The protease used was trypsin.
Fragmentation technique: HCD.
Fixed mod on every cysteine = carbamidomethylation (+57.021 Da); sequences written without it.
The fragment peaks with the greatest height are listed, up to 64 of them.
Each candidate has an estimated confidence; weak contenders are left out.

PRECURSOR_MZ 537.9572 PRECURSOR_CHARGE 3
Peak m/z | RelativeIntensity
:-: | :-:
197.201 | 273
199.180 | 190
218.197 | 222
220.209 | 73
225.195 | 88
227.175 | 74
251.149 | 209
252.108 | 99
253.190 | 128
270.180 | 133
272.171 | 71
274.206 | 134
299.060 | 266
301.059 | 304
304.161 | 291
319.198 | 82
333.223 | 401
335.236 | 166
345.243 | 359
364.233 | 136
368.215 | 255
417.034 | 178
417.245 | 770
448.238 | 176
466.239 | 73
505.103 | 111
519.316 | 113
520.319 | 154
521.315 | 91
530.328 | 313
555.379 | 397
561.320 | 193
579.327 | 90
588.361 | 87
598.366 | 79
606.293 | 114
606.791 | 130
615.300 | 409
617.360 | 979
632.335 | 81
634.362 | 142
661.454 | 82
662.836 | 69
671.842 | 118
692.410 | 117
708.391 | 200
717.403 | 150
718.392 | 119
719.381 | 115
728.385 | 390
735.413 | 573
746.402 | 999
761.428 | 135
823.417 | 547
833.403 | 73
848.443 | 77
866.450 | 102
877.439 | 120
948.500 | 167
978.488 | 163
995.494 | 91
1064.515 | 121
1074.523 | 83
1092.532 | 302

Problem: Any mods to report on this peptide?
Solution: Yes. Present: carbamylation on the N-terminus.

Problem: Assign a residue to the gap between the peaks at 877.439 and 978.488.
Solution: Subtraction gives 101.049, which matches the residue mass of threonine (T) (101.048).

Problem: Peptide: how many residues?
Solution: A total of 13 residues.

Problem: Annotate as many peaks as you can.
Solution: [(304.161, "y_2"), (417.245, "y_3"), (530.328, "y_4"), (617.360, "y_5"), (746.402, "y_6"), (877.439, "y_7"), (978.488, "y_8"), (1092.532, "y_9"), (615.300, "y_10 2+"), (671.842, "y_11 2+"), (728.385, "y_12 2+"), (270.180, "b_2"), (520.319, "b_4"), (634.362, "b_5"), (735.413, "b_6"), (866.450, "b_7"), (995.494, "b_8"), (1074.523, "y_9-H2O"), (606.293, "y_10-H2O 2+"), (606.791, "y_10-NH3 2+"), (662.836, "y_11-H2O 2+"), (717.403, "b_6-H2O"), (718.392, "b_6-NH3"), (848.443, "b_7-H2O"), (1064.515, "b_9-H2O"), (199.180, "internal IL-CO"), (227.175, "internal IL"), (251.149, "internal LH"), (252.108, "internal HN"), (364.233, "internal ILH"), (466.239, "internal LHNT")]

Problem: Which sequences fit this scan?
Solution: (carb)-IILHNTMESLLER
Reliability: firm